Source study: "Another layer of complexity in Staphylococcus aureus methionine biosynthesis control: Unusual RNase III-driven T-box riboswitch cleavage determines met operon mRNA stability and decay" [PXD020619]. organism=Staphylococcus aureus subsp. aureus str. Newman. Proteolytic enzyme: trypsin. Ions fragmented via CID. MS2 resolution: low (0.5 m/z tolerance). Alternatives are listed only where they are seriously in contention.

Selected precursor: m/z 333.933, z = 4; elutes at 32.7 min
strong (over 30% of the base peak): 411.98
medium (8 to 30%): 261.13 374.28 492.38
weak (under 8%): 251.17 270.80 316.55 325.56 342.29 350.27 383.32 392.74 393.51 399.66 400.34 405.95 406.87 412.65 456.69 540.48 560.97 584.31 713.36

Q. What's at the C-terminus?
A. Lysine [K].

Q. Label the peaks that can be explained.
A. 261.13 y4++ | 325.56 y5++ | 383.32 y6++ | 456.69 y7++ | 492.38 y8++ | 560.97 y9++ | 411.98 y10+++ | 342.29 b6++ | 374.28 y6-H2O++ or y9+++

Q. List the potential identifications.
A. VIHAFDETK[Label:13C(6)15N(2)]EK[Label:13C(6)15N(2)]
Chance of being right: 0.99
Runners-up: none in contention

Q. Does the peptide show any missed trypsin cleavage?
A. The peptide contains none.

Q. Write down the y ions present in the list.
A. y4, y5, y6, y7, y8, y9 and y10.

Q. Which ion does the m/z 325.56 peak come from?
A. At m/z 325.56 the ion is y5++, which denotes the last 5 residues (ETKEK), charge 2+.